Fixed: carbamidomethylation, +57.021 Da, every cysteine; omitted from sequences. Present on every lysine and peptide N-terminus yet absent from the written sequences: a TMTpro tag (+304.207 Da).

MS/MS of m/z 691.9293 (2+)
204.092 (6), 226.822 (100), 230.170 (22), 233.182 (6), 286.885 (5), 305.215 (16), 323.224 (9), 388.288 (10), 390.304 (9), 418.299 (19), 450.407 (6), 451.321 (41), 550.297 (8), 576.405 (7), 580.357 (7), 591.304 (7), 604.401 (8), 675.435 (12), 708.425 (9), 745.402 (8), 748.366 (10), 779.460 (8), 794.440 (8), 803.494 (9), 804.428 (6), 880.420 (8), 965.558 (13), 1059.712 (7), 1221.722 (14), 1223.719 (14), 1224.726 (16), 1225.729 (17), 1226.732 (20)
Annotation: y1+ +K = 451.321 | y2+ +Q(+0.98) = 580.357 | y3+ +Q = 708.425 | y4+ +A = 779.460 | y6+ +SV = 965.558 | b1+ +L = 418.299 | b3+ +SV = 604.401 | b4+ +A = 675.435 | b5+ +Q = 803.494 | a1+ = 390.304 | a3+ = 576.405 | cleaved tag = 305.215
Call: LSVAQQ(+0.98)K
Est. probability: 0.99
Runners-up: none found
Mods: deamidation on Q6
Elemental formula: C49[13C]14H109N11[15N]4O18
Theoretical neutral mass: 1381.8426 Da
Error: +1.0 ppm
Matched intensity: 34%
Protein match: Small ribosomal subunit protein bS18 (rpsR, Q6MPB8)
Residues: 45-51
Precursor neutral mass: 1381.844 Da
Residues the ladder does not order: S2-V3

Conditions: Digestion was done with trypsin. Instrument | Orbitrap Fusion Lumos.